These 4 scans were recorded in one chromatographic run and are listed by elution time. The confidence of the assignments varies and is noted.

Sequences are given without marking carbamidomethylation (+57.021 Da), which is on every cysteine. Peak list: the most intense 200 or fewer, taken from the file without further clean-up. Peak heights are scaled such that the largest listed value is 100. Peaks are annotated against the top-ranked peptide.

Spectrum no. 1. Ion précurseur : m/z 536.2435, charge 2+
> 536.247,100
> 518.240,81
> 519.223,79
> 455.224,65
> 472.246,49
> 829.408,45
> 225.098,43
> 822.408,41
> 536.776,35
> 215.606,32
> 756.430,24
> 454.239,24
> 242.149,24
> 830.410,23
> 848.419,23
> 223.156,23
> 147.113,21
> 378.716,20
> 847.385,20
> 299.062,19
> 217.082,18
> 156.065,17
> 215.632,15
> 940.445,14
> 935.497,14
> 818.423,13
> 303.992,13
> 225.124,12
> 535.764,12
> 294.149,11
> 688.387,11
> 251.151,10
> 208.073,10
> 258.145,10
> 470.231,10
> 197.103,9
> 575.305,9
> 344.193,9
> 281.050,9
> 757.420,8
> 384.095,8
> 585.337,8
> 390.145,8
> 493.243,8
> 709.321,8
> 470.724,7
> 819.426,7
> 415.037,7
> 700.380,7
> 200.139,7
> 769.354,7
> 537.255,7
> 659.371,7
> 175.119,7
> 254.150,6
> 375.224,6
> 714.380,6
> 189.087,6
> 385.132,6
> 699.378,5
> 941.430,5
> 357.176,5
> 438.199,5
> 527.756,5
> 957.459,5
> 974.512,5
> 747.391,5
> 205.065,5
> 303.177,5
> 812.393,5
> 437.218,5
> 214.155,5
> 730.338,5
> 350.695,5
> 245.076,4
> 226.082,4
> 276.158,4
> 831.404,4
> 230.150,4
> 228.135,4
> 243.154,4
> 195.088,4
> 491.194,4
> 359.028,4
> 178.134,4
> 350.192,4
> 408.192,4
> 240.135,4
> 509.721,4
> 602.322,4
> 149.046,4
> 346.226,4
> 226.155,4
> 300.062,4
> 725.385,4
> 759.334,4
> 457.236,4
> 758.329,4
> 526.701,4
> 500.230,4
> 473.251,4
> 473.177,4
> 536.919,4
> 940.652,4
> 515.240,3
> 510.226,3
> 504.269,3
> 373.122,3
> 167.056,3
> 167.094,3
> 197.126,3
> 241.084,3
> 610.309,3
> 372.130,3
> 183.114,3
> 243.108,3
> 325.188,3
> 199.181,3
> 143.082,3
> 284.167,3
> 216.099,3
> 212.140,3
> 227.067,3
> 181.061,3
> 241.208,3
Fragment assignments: nothing assigned
Peptide matches: unknown
Precursor neutral mass: 1070.472 Da
Several fragments fit a peptide of similar m/z: SHCIAEVEK (2+), giving y1 = 147.113, b2 = 225.098, y2 = 276.158, y3 = 375.224, y4 = 504.269, y5 = 575.305, y6 = 688.387, y7 = 848.419

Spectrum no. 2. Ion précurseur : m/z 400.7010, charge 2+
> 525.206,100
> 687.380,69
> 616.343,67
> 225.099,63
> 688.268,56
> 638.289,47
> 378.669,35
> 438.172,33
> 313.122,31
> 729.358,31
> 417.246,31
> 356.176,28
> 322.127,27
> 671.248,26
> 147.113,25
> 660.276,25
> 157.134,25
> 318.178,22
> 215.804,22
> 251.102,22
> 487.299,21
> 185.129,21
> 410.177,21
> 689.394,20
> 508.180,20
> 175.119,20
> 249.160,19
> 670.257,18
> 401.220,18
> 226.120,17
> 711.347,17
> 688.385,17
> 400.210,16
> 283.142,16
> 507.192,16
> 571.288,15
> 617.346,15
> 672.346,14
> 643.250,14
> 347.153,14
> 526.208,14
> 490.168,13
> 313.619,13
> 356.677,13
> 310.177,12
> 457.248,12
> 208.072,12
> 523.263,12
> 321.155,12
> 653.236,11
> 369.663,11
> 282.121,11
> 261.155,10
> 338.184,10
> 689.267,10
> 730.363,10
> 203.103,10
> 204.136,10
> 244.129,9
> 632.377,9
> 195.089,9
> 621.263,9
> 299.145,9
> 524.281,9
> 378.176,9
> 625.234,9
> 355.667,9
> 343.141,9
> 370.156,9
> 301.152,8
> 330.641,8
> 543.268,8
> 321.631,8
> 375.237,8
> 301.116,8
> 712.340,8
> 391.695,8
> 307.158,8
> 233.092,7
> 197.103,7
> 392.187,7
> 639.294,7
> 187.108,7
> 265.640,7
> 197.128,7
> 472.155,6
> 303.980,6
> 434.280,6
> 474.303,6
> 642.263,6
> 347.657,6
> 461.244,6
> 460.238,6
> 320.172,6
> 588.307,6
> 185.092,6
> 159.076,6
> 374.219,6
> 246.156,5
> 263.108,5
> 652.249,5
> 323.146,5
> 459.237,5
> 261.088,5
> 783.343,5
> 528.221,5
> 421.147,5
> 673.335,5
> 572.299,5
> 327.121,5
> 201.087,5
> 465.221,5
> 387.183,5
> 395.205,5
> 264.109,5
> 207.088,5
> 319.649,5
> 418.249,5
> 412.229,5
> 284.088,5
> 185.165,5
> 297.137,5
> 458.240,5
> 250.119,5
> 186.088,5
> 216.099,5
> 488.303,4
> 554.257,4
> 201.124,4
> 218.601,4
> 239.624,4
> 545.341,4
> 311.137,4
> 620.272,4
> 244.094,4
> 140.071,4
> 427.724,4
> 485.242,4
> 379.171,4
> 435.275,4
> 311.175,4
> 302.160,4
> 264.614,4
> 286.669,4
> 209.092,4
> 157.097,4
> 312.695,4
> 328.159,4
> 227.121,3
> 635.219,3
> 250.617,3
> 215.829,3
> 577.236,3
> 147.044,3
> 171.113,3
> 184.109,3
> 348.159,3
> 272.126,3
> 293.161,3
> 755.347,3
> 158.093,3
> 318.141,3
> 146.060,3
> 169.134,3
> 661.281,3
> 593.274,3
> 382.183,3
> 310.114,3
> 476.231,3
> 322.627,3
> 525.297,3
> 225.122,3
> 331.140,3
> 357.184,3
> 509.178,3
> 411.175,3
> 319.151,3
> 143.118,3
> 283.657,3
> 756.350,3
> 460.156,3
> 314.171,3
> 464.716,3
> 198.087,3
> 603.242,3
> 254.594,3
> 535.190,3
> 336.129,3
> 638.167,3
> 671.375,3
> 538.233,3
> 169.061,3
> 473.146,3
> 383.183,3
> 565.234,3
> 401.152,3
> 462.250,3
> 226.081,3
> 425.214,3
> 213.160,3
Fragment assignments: y1 = 147.113, y2 = 310.177, y3 = 457.248, y4 = 571.288, y5 = 672.346, y6 = 729.358, y4-NH3 = 554.257, y5-NH3^2 = 328.159, y6-H2O = 711.347, y6-NH3 = 712.340, y6-H2O^2 = 356.176, precursor-H2O^2 = 391.695, precursor-NH3^2 = 392.187, y6-H2O^2 M+1 = 356.677, y6 M+1 = 730.363
Peptide matches:
#1 AGTNFYK (90%)
PTMs: none | Error: +1.2 ppm | Precursor neutral mass: 799.387 Da

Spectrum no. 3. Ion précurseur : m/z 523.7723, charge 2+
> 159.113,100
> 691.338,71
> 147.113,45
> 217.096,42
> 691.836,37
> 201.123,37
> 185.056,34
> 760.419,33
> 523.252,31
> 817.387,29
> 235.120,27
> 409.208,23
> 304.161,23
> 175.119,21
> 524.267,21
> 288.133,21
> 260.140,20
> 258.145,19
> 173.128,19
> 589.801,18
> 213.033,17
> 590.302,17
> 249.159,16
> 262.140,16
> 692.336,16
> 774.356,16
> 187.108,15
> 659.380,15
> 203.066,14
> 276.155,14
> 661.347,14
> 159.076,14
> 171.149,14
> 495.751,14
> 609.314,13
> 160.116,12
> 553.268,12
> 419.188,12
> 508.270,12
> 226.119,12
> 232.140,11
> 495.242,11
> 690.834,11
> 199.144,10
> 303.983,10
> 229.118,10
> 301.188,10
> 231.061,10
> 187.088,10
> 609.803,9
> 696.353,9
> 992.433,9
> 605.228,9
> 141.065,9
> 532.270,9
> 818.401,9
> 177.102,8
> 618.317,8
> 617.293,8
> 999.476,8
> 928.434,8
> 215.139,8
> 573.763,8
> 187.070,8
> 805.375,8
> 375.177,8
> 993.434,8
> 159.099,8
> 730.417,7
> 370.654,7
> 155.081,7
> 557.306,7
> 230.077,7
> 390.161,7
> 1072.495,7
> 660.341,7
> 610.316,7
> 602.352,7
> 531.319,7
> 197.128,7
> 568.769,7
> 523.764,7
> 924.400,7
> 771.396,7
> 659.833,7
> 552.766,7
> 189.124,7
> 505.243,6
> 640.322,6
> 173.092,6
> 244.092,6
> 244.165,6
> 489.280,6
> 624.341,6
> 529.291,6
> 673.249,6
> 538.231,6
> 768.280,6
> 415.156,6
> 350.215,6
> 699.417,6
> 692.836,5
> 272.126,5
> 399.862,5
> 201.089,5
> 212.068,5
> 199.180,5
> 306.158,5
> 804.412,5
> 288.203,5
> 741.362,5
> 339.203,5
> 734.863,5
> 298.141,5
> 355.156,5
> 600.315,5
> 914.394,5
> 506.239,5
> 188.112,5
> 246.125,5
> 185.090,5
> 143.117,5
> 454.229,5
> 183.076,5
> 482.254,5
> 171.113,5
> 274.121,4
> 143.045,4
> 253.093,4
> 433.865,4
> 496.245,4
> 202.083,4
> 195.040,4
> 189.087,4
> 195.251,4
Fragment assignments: nothing assigned
Peptide matches: unassigned
Precursor neutral mass: 1045.530 Da

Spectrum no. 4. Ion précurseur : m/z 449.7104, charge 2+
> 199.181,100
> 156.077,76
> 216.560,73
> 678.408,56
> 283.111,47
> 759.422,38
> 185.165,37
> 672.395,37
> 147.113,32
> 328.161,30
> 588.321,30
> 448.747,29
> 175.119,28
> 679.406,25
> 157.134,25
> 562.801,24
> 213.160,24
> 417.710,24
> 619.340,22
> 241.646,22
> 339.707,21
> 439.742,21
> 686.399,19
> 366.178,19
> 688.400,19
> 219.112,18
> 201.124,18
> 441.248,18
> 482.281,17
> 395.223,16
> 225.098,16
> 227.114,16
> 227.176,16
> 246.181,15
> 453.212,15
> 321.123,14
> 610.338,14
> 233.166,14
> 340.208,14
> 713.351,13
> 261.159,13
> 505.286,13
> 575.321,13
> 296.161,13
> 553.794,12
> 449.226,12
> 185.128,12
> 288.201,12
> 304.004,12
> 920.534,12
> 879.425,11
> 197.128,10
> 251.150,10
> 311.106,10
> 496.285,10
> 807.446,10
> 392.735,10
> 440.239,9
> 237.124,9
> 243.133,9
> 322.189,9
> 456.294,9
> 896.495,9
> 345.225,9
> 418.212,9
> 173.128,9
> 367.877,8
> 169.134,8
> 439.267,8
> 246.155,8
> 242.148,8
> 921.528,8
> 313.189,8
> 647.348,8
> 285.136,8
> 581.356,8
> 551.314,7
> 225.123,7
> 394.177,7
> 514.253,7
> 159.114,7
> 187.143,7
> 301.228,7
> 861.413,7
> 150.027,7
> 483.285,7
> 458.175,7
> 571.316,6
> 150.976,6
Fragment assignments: nothing assigned
Peptide matches: none found
Precursor neutral mass: 897.406 Da

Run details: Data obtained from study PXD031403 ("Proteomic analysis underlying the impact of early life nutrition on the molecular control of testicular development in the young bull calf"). Taxonomy: Bos taurus. The sample: material: testes parenchyma. Digestion of the proteins employed trypsin. MS instrument: Q Exactive | fragmentation: HCD.